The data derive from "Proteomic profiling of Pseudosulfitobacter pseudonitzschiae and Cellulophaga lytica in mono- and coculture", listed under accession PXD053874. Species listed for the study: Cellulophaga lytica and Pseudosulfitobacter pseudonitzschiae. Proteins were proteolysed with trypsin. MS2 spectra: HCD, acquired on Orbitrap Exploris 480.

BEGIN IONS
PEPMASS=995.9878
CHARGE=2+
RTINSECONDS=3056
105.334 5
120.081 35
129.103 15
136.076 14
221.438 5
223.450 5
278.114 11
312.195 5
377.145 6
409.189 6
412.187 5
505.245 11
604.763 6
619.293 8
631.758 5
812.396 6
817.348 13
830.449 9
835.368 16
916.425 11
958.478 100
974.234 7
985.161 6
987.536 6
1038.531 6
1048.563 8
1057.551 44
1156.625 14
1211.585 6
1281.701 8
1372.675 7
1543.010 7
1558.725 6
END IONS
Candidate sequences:
1) [Gln->pyro-Glu]-QVFFNDTVVPAENMLAGR | very likely
Chemical formula: C89H135N23O27S
Precursor mass error: -0.4 ppm
Matched intensity: 66%
Backbone bonds with an ion: 5 of 17
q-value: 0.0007
Residues whose order the peaks leave open: Q1-F4, D6-T7, P10-R18
Ion assignments: y9 at 958.478; y10 at 1057.551; y11 at 1156.625; y13 at 1372.675; b4 at 505.245; b5 at 619.293; b7 at 835.368; b7-18 at 817.348; b8-18 at 916.425; internal FND at 377.145; internal FFN at 409.189; internal PAEN at 412.187; F immonium at 120.081